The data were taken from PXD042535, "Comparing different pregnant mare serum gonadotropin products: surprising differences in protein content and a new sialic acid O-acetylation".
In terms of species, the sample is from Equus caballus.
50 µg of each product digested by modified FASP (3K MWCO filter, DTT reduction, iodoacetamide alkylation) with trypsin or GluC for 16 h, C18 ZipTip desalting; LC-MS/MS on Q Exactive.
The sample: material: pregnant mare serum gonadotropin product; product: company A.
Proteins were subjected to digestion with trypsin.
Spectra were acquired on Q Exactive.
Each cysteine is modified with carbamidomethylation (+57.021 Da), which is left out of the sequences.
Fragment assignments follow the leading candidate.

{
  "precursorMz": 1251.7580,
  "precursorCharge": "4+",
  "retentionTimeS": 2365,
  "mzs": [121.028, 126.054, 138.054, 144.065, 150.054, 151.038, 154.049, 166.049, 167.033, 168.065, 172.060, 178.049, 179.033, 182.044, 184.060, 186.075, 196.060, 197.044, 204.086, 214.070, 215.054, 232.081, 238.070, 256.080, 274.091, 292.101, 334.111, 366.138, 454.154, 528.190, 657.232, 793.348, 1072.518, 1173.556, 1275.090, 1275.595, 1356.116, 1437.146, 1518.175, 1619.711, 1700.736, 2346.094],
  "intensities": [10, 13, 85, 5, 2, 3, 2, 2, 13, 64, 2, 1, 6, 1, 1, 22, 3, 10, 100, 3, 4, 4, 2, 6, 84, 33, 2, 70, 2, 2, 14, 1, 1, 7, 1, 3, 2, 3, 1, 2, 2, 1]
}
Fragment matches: no assignments
First choice: unassigned